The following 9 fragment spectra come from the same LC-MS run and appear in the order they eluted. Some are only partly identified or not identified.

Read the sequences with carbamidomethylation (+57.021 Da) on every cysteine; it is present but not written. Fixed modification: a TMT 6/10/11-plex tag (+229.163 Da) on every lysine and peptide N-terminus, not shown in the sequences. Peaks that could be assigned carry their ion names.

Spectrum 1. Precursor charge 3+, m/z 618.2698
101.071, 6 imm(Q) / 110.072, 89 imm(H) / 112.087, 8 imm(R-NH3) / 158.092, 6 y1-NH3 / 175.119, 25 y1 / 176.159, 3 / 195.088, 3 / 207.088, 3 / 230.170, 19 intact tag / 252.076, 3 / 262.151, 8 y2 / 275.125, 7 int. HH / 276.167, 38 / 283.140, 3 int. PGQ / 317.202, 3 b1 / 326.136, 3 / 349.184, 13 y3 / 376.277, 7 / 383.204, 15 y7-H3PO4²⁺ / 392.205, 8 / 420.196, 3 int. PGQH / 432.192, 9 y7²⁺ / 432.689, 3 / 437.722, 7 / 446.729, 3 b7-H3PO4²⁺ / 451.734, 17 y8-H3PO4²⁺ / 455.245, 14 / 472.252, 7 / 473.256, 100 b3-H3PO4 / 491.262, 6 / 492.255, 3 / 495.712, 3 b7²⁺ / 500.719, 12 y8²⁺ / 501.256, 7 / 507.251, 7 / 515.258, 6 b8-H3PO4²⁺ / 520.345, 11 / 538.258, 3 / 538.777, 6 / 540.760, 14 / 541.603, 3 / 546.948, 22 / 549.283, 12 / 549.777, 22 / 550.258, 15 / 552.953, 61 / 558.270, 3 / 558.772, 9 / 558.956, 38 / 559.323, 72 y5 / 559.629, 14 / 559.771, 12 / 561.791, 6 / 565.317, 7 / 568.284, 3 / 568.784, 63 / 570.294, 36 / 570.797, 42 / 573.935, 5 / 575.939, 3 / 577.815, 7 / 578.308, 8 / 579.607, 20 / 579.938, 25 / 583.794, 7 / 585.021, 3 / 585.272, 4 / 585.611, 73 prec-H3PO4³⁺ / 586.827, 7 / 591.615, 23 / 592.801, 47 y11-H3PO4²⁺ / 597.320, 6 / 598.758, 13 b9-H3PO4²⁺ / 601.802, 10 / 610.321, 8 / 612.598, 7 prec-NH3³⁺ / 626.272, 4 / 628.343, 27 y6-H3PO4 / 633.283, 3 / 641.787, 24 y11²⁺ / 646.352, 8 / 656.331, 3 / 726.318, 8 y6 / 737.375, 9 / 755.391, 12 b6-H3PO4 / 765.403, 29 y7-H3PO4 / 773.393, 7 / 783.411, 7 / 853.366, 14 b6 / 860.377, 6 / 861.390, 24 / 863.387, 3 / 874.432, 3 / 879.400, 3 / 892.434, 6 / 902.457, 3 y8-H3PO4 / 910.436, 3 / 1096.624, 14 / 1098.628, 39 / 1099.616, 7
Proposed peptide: SSS[+79.9663]PGQHHS[+79.9663]PLSSR (fairly high) or SS[+79.9663]SPGQHHS[+79.9663]PLSSR (very low)
The fragments leave the site open.
PTMs: phosphorylation on S3 and phosphorylation on S9; Precursor error: +0.4 ppm; Organism: Mus musculus; Measured neutral mass: 1851.788 Da

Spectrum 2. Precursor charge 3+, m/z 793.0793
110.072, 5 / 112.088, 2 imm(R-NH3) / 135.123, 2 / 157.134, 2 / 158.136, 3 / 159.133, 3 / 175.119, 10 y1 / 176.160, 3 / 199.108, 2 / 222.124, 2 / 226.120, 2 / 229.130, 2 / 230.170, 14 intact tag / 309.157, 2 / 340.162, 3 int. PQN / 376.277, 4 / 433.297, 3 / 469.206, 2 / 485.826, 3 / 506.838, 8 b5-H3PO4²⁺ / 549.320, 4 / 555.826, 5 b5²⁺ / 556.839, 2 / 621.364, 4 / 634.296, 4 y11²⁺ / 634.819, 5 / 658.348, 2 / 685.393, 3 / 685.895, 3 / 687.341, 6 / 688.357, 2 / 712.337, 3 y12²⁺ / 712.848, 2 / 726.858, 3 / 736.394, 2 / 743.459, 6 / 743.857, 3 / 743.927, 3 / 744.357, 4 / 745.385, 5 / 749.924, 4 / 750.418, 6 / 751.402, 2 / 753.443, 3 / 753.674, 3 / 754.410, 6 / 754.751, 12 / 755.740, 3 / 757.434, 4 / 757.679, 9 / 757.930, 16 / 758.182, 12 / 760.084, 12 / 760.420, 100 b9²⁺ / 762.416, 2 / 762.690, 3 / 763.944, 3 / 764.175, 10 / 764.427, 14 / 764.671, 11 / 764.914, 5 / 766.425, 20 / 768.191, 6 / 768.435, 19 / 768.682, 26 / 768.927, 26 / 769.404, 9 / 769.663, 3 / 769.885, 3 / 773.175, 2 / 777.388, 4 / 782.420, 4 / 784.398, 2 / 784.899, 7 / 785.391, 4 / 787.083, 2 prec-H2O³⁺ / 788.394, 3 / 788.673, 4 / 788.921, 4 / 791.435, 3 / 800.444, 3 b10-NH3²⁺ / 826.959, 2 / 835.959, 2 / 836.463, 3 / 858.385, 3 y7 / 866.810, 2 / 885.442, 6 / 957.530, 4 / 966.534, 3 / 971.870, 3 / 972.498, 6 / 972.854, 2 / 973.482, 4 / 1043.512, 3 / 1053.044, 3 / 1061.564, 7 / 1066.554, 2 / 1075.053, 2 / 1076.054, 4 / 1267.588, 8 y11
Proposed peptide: S[+79.9663]KSIRPPQSPPQNCSR (low) or SKS[+79.9663]IRPPQSPPQNCSR (low)
The fragments leave the site open.
Organism: Mus musculus; Measured neutral mass: 2376.216 Da

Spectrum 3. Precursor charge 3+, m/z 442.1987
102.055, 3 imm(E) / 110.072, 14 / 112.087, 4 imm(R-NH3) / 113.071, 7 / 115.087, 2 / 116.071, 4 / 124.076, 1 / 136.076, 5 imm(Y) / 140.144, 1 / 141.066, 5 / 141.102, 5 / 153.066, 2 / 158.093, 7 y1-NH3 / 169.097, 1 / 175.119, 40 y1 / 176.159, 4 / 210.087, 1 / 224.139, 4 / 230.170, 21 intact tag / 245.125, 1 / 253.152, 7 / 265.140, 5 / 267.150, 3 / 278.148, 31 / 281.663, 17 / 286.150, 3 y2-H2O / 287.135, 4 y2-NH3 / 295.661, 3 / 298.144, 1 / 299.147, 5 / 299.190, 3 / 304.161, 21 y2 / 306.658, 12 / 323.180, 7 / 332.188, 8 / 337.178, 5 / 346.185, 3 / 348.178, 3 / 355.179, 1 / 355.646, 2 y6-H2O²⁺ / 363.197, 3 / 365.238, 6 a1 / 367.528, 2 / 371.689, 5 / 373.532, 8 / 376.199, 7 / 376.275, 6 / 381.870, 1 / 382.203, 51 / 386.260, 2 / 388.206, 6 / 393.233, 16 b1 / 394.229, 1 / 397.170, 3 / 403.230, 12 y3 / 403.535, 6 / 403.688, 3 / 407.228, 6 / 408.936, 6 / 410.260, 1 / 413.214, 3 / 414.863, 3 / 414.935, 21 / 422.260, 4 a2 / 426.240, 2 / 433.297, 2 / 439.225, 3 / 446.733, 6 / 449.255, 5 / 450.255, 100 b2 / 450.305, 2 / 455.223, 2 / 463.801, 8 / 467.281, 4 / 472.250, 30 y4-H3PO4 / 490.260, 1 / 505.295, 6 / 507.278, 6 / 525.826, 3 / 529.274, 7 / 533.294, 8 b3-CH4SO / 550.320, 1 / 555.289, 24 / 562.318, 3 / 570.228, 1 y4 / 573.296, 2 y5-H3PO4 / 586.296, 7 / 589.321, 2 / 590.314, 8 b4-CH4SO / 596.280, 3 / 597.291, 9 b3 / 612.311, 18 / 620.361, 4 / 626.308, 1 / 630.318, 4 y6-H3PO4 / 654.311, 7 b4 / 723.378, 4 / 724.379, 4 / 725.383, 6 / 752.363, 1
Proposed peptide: YGM[+15.9949]GTS[+79.9663]VER (fairly high)
PTMs: oxidation on M3 and phosphorylation on S6; Precursor error: +0.7 ppm; Organism: Mus musculus; Measured neutral mass: 1323.574 Da

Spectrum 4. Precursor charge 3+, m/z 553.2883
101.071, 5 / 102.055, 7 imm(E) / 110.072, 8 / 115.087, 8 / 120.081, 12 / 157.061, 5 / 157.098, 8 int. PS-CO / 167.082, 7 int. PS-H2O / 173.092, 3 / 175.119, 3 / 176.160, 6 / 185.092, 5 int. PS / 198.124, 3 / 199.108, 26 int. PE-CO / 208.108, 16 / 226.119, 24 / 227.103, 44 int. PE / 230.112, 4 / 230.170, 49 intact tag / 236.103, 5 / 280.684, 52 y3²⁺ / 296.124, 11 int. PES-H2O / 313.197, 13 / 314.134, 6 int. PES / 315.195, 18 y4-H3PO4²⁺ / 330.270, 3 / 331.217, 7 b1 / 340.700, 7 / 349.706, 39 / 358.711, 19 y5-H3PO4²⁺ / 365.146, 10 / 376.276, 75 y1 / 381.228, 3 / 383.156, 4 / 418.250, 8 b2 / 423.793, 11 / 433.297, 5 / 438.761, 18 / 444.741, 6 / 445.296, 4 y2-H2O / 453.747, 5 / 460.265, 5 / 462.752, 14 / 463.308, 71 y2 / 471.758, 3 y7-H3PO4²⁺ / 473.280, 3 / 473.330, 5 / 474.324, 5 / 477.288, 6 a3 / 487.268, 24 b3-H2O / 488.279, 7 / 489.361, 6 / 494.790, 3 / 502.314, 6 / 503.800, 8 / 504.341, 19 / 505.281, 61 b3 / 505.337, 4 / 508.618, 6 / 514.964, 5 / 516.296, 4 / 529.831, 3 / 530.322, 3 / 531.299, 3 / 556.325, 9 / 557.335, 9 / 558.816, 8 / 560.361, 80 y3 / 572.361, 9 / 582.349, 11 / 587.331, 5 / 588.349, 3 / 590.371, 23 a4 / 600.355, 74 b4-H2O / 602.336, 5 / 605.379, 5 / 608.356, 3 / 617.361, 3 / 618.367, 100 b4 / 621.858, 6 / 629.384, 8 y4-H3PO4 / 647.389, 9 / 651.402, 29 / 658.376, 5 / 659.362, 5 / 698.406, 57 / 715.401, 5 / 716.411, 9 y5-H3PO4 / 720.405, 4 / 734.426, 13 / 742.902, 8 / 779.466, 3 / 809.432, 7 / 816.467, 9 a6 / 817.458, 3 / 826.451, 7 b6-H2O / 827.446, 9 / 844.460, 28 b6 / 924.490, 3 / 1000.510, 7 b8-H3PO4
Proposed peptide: TSSLPESS[+79.9663]PSK (fairly high) or TSSLPES[+79.9663]SPSK (very low)
The fragments leave the site open.
PTMs: phosphorylation on S8; Precursor error: +3.2 ppm; Organism: Mus musculus; Measured neutral mass: 1656.843 Da

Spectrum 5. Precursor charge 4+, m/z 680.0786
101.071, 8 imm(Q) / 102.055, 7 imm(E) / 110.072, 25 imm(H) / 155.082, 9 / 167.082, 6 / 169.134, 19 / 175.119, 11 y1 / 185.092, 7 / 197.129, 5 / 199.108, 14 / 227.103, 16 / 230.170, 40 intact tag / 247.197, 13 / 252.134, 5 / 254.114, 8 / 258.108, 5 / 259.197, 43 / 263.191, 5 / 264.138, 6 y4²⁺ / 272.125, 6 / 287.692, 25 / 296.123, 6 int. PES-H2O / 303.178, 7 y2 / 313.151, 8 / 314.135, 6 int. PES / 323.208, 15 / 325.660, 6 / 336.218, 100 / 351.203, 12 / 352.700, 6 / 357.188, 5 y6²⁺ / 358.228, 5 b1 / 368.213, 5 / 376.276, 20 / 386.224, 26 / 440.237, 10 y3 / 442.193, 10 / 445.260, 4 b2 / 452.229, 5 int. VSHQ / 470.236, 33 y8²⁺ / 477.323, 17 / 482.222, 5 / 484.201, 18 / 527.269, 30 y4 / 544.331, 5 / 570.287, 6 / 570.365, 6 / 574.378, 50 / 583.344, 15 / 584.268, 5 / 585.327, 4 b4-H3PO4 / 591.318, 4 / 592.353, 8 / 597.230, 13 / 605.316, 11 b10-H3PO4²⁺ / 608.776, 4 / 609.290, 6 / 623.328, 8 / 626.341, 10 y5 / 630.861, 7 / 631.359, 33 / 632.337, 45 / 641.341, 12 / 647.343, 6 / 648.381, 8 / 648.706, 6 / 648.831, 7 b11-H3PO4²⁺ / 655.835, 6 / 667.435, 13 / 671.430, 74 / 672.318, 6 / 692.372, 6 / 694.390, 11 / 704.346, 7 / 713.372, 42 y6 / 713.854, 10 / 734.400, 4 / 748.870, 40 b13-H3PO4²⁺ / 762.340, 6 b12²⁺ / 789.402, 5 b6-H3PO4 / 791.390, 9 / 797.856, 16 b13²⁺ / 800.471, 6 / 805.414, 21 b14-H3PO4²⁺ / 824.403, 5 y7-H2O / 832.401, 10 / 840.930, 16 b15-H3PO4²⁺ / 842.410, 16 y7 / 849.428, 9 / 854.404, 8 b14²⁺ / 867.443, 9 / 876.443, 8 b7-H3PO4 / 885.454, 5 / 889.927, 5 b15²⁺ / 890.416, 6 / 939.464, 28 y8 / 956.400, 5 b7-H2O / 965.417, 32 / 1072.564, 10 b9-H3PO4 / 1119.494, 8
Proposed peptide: QSAS[+79.9663]FGSPVHSEALAPESVSHQR (medium) or QSASFGS[+79.9663]PVHSEALAPESVSHQR (very low) or QS[+79.9663]ASFGSPVHSEALAPESVSHQR (very low)
The fragments leave the site open.
Organism: Mus musculus; Measured neutral mass: 2716.285 Da

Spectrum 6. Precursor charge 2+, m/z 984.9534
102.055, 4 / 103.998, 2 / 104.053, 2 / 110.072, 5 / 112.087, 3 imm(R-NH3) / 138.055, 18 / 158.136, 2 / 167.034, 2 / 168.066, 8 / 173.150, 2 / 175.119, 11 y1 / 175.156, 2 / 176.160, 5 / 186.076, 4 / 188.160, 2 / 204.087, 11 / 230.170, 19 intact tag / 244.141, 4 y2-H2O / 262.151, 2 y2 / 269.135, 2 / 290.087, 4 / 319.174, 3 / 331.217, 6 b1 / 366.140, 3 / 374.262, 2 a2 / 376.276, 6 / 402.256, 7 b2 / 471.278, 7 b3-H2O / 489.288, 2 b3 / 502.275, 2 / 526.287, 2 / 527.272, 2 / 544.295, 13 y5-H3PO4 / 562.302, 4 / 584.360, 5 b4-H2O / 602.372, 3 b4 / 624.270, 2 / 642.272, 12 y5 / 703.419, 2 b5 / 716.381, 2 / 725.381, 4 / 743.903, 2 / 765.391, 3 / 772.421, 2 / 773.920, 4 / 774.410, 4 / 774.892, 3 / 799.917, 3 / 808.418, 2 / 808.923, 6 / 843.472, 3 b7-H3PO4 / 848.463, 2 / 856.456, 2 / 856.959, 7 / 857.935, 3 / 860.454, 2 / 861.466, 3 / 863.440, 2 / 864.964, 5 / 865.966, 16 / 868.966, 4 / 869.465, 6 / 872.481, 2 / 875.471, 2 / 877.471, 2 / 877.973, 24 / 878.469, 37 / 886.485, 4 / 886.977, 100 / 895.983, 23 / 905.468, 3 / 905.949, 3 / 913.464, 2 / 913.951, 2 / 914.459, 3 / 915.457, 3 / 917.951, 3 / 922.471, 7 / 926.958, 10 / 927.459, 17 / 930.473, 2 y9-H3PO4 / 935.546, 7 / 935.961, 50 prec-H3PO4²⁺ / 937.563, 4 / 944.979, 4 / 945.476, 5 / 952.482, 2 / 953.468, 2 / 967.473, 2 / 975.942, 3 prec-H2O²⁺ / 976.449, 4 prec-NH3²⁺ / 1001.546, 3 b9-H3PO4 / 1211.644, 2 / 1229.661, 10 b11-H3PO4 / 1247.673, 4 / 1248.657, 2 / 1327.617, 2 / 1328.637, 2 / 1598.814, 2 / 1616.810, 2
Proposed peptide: TASLTS[+79.9663]AASIDGS[+79.9663]RSR (low) or TASLTS[+79.9663]AASIDGSRS[+79.9663]R (low)
The fragments leave the site open.
Organism: Mus musculus; Measured neutral mass: 1967.892 Da

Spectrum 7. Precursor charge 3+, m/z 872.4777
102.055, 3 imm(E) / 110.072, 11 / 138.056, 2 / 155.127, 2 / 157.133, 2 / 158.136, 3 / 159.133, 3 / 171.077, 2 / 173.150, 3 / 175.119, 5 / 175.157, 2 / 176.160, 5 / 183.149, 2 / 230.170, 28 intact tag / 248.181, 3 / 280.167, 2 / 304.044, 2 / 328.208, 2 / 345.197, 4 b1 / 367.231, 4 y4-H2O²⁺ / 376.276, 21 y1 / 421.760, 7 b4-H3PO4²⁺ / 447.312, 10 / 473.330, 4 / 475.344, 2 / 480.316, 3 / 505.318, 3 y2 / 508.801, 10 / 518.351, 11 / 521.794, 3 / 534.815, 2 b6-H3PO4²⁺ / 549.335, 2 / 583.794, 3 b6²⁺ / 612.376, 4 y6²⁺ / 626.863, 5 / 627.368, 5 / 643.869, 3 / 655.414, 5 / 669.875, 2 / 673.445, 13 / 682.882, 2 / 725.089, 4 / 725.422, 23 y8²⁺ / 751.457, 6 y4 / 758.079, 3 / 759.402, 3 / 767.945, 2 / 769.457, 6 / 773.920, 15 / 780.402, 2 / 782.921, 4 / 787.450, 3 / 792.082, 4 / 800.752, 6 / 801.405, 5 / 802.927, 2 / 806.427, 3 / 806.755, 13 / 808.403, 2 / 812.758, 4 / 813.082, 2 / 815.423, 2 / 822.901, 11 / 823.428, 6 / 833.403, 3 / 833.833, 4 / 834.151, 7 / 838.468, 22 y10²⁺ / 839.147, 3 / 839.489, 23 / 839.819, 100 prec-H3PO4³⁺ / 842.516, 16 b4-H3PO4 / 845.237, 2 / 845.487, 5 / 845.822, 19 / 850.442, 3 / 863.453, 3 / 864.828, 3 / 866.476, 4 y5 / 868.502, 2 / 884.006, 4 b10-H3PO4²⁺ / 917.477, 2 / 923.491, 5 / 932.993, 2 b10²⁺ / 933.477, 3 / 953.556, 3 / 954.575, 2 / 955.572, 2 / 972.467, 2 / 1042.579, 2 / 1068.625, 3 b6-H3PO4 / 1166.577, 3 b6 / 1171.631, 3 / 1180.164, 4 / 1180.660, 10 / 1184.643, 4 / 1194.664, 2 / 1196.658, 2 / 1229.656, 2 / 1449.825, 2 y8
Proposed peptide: DKAS[+79.9663]PEPEKDFVEK (high)
PTMs: phosphorylation on S4; Precursor error: +1.8 ppm; Organism: Mus musculus; Measured neutral mass: 2614.411 Da

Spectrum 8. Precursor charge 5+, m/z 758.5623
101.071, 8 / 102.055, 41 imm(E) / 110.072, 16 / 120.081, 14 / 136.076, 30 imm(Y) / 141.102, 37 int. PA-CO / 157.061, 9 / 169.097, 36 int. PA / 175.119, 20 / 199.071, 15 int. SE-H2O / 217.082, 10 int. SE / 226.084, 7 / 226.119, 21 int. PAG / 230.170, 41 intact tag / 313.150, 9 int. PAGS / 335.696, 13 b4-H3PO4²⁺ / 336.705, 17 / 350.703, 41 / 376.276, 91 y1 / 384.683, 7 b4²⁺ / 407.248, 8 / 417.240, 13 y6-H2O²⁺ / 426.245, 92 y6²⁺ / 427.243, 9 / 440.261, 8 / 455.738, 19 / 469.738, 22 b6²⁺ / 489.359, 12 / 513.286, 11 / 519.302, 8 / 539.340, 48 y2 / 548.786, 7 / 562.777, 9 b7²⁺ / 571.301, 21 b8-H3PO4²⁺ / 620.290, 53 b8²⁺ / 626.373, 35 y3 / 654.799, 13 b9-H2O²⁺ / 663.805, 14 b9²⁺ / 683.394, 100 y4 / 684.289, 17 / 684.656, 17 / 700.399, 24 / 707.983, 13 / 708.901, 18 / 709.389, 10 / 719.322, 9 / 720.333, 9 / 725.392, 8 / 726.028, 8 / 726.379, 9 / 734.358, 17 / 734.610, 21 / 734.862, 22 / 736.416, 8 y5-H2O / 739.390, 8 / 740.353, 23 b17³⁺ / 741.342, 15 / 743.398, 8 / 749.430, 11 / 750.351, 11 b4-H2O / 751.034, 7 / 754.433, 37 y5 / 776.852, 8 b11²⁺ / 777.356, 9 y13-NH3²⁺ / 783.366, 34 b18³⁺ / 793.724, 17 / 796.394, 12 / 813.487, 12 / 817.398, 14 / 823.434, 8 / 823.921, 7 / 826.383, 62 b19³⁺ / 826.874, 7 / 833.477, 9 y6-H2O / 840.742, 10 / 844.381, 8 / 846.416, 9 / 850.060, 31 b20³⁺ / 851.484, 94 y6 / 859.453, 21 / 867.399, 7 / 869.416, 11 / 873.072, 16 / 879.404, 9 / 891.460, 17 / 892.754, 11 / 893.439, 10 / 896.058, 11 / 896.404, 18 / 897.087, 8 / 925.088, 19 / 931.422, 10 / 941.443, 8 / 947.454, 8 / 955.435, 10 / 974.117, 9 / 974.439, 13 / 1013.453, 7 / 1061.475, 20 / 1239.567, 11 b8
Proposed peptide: T[+79.9663]RNSGIWDSPELDRNPAEEASSSEPAGSYK (medium) or TRNS[+79.9663]GIWDSPELDRNPAEEASSSEPAGSYK (very low)
The fragments leave the site open.
Organism: Mus musculus; Measured neutral mass: 3787.775 Da

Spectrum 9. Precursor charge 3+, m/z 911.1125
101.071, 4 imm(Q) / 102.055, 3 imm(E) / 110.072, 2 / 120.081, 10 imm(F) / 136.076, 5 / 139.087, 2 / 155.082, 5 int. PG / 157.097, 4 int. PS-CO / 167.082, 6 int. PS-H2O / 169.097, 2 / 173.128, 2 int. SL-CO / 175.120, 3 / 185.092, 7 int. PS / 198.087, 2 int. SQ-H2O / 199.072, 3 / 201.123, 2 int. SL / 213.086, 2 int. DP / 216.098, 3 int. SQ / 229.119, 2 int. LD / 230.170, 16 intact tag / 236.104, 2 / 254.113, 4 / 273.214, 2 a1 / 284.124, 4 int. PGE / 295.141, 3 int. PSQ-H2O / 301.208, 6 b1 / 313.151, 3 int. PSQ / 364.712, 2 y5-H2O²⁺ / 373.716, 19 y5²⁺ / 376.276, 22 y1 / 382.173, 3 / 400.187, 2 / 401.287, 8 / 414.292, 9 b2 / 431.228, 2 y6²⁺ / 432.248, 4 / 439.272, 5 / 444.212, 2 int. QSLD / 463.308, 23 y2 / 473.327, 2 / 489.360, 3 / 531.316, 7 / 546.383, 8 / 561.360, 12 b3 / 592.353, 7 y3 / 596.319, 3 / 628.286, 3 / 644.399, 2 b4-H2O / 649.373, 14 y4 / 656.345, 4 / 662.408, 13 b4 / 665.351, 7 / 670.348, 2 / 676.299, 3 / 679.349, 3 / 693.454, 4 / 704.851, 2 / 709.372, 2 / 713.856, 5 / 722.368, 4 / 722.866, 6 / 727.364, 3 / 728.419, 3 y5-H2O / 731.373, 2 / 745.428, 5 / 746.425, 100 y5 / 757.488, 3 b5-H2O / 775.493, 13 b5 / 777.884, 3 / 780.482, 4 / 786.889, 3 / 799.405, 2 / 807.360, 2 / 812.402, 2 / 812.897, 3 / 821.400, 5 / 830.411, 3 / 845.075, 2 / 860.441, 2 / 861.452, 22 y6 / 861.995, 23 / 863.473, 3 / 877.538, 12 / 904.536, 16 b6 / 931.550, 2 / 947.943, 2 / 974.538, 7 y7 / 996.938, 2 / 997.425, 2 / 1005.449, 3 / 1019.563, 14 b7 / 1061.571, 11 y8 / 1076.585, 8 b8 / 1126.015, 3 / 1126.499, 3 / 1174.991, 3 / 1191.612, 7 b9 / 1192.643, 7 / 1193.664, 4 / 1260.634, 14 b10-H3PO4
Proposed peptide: ALFTLEDGDS[+79.9663]PSQSLDPGESK (fairly high)
PTMs: phosphorylation on S10; Precursor error: +4.2 ppm; Organism: Mus musculus; Measured neutral mass: 2730.316 Da

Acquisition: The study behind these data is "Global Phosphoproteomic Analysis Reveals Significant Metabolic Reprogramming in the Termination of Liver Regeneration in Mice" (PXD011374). Biological source: Mus musculus. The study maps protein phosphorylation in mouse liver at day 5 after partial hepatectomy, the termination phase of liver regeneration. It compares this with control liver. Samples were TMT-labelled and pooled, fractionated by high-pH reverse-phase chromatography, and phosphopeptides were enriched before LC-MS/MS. Conditions of this sample: material: liver; extract: phosphopeptides (IMAC enrichment). Cleavage enzyme: trypsin. The peptide ions were fragmented by HCD; the mass spectrometer was Q Exactive Plus.